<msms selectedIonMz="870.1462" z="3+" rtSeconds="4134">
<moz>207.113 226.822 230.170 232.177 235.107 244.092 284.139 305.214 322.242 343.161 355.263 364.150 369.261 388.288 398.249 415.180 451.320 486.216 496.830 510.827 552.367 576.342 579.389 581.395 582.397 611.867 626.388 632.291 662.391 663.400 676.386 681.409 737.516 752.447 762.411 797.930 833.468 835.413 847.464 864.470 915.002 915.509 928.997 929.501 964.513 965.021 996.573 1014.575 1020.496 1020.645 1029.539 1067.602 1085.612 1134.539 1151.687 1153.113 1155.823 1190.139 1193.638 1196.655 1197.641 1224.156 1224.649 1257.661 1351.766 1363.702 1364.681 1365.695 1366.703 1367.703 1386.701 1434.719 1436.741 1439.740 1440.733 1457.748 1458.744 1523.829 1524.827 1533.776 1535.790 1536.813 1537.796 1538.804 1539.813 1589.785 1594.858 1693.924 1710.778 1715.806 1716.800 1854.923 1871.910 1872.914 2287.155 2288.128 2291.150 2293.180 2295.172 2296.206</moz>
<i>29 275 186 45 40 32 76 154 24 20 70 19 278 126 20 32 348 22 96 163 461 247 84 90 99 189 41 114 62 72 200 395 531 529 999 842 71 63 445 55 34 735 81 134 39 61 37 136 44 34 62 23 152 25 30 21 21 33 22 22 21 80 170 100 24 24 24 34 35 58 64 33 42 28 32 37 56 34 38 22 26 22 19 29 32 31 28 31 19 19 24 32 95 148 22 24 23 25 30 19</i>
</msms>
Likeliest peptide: (+304.21)-K(+304.21)PWMAEGDAVYAETK(+304.21) [99%]
Calculated monoisotopic mass: 2607.4188 Da
Mass error: -0.8 ppm
Share of listed intensity explained: 75%
Observed mass: 2607.417 Da
Fragment assignments: y1 = 451.32; y2 = 552.37; y3 = 681.41; y4 = 752.45; y5 = 915.51; y6 = 1014.58; y7 = 1085.61; y9 = 1257.66; y10 = 1386.70; y11 = 1457.75; y14 = 1871.91; b1 = 737.52; b1++ = 369.26; b3 = 1020.65; b3++ = 510.83; b4 = 1151.69; b4++ = 576.34; b5++ = 611.87; b6 = 1351.77; b6++ = 676.39; b8++ = 762.41; b9 = 1594.86; b9++ = 797.93; b10 = 1693.92; b10++ = 847.46; b11++ = 929.00; b12++ = 964.51; y3-H2O = 663.40; y6-H2O = 996.57; y7-H2O = 1067.60; y11-H2O = 1439.74; prec-NH3+++ = 864.47; internal YA-CO = 207.11; internal YA = 235.11; internal GDA = 244.09; internal PW = 284.14; internal GDAV = 343.16; internal YAE = 364.15; internal PWM = 415.18; internal PWMA = 486.22; intact tag = 305.21; b11++ M+1 = 929.50; b12++ M+1 = 965.02; y11-H2O M+1 = 1440.73; y11 M+1 = 1458.74; y14 M+1 = 1872.91

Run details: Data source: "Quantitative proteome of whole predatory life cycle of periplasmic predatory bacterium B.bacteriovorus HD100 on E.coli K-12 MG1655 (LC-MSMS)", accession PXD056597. Species: Bdellovibrio bacteriovorus HD100. Sample conditions: strain: HD100 and K-12 MG1655; material: cell pellet; genotype: wild type; medium: Ca/HEPES buffer. Proteins were subjected to digestion with trypsin. The peptides were measured on Orbitrap Fusion Lumos.